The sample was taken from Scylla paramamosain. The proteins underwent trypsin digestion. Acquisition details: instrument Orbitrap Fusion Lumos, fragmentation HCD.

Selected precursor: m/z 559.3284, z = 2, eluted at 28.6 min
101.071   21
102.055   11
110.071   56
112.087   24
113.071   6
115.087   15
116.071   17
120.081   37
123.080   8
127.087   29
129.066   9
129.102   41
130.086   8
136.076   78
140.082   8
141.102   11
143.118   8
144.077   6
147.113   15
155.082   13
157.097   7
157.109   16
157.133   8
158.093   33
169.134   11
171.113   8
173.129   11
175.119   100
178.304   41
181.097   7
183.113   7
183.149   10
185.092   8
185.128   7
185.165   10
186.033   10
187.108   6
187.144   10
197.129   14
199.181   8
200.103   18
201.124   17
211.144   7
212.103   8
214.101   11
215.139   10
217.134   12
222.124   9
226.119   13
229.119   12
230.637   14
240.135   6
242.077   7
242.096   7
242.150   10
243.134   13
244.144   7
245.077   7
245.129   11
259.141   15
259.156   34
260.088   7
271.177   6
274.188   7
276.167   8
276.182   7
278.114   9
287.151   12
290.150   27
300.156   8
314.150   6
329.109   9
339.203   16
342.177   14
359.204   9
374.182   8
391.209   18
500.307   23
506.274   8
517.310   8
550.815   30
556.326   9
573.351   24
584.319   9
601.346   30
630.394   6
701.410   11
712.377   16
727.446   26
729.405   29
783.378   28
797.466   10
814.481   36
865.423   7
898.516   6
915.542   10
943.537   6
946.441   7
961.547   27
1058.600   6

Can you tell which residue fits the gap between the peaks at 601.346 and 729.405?
The distance between the peaks is 128.059, which fits the residue mass of glutamine (Q), 128.059.

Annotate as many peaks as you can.
175.119 y1, 120.081 immonium F, 814.481 y7, 259.156 y4(2+), 158.093 y1-17, 550.815 precursor-17(2+), 601.346 b5, 729.405 b6, 961.547 y8, 727.446 y6, 573.351 a5, 112.087 immonium R-17, 101.071 immonium Q, 391.209 b3, 339.203 PIQ internal, 712.377 b6-17, 157.109 y1-18, 259.141 y2-17, 287.151 b2-17, 701.410 a6, 915.542 a8, 584.319 b5-17, 374.182 b3-17, 517.310 y4, 276.167 y2, 276.182 a2, 943.537 b8, 630.394 y5

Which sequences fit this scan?
#1 RFSPIQLTR - 0.99

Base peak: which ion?
m/z 175.119 is due to y1, that is, the last residue (R), charge 1+.

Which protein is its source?
C-1-tetrahydrofolate synthase, cytoplasmic (O3P69_012202, A0AAW0TC43), residues 566 to 574.